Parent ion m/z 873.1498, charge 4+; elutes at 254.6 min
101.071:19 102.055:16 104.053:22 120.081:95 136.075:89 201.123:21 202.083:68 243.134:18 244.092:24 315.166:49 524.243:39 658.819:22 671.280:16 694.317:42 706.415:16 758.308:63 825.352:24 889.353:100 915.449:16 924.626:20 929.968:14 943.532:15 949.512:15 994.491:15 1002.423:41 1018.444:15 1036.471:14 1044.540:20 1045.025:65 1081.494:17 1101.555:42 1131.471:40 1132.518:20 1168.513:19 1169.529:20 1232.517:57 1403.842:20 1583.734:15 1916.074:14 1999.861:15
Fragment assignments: 889.353 -> y7+ | 120.081 -> imm(F) | 136.075 -> imm(Y) | 202.083 -> b2+ | 758.308 -> y6+ | 1232.517 -> y10+ | 315.166 -> b3+ | 694.317 -> y6-CH4SO+ | 1002.423 -> y8+ | 1131.471 -> y9+ | 524.243 -> y4+ | 244.092 -> int EN | 825.352 -> y7-CH4SO+ | 104.053 -> imm(M) | 201.123 -> int VT | 1132.518 -> b11-NH3+ | 101.071 -> imm(Q) | 243.134 -> int EI | 671.280 -> y5+ | 102.055 -> imm(E) | 1018.444 -> b10-H2O+ | 1036.471 -> b10+
Likeliest peptide: SNLFEDATSALVTGQSYENMVTEIMSM[Oxidation]GYER
Estimated confidence: highly likely
Lower-ranked matches: none close
Calculated monoisotopic mass: 3488.5422 Da; Mass error: +8.0 ppm; Organism: Homo sapiens; Neutral mass: 3488.570 Da; Order taken from the database: S1-N2, F4-A10, L11-V21, G28-R31

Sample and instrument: The sample originates from Homo sapiens. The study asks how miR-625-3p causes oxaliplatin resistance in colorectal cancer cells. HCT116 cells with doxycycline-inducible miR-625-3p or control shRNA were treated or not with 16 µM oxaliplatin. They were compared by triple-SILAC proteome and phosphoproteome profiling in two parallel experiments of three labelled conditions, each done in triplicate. The sample: strain: HCT116; material: cells; medium: SILAC RPMI 1640 with dialysed fetal bovine serum; method: triple SILAC, Q Exactive DDA Top12 proteome. Proteolytic enzyme: trypsin. Frag. method: HCD.